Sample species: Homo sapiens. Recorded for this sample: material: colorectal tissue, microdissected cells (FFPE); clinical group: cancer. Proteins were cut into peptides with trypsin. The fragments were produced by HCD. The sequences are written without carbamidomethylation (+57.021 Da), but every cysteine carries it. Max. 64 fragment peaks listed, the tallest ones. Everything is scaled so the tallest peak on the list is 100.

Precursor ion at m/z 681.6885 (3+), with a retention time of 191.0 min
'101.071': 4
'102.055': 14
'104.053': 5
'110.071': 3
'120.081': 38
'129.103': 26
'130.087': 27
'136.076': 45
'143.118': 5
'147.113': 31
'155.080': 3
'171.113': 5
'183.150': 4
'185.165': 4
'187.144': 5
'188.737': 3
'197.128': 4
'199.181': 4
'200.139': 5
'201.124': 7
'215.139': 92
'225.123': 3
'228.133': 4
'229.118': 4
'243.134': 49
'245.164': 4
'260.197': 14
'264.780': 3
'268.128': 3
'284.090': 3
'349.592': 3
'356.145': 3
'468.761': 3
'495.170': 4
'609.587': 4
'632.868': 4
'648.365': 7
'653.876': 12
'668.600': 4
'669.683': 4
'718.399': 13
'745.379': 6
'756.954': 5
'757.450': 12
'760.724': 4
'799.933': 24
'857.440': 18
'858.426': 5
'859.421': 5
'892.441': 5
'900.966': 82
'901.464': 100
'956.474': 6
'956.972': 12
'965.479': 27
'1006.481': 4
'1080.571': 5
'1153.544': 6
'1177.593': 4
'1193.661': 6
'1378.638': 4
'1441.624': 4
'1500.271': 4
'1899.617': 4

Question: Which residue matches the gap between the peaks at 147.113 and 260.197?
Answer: The step is 113.084; leucine or isoleucine (L/I) has residue mass 113.084 and matches it.

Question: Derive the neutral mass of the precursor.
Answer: M = (m/z − 1.00728) × 3 = 2042.044 Da.

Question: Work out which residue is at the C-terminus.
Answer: The residue is lysine (K).

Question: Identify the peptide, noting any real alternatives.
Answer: LESDYEILERFPGAYLK - 99%

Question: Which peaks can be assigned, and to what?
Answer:
immonium E: 102.06
immonium F: 120.08
y1-H2O: 129.10
y1-NH3: 130.09
immonium Y: 136.08
y1: 147.11
int(PG): 155.08
a2: 215.14
b2-H2O: 225.12
b2: 243.13
y2: 260.20
int(ESDY): 495.17
y6: 648.37
y11++: 653.88
y12++: 718.40
y13++: 799.93
y14++: 857.44
b15++: 892.44
y15++: 900.97
y15++ 13C: 901.46
y16-H2O++: 956.47
y16-NH3++: 956.97
y16++: 965.48
y9: 1080.57
y10: 1193.66
b11-NH3: 1378.64

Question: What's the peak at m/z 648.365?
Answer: m/z 648.365, ion y6, the last 6 residues (PGAYLK), charge 1+.